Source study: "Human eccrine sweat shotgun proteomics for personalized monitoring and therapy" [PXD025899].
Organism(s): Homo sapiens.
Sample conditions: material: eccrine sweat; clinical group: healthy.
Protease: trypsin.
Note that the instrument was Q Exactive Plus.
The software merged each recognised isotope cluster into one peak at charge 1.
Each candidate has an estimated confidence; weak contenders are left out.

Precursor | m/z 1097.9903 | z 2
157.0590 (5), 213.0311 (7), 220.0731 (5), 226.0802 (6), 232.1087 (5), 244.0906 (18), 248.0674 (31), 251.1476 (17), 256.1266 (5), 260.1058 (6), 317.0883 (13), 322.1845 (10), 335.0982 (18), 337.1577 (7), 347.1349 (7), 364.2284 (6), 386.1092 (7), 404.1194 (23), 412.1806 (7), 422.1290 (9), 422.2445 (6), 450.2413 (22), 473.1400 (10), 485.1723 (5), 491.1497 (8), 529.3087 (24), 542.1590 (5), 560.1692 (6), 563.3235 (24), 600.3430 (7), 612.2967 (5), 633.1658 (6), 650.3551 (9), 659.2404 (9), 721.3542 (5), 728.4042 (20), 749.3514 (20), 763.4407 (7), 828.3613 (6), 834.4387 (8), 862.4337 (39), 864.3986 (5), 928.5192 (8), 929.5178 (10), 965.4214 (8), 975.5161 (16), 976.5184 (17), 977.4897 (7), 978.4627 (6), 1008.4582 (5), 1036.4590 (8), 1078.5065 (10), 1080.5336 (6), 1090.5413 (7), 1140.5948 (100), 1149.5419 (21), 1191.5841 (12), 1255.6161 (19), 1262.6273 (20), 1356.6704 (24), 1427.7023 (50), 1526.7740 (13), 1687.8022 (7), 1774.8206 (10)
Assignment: SC(+57.02)SSSC(+57.02)VATDPDSIGAAHLIF
Chance of being right: 0.99
Modifications: carbamidomethylation on C2 and carbamidomethylation on C6 | Mass error: -0.5 ppm | Matched intensity: 51% | Backbone bonds with an ion: 12 of 20 | Protein match: Secreted Ly-6/uPAR-related protein 1 (SLURP1, P55000) | Residues: 72-92 | Taxon: Homo sapiens | Peptide ends: one end was not made by the enzyme
Annotation:
220.0731: a2
232.1087: int. C(+57.02)V-28
248.0674: b2
251.1476: int. HL
260.1058: int. C(+57.02)V
317.0883: b3-18
322.1845: int. AHL
335.0982: b3
337.1577: int. GAAH
347.1349: int. SC(+57.02)V
364.2284: int. HLI
404.1194: b4-18
422.1290: b4
491.1497: b5-18
529.3087: y4
600.3430: y5
728.4042: y7
928.5192: y9
1140.5948: y11
1255.6161: y12
1356.6704: y13
1427.7023: y14
1526.7740: y15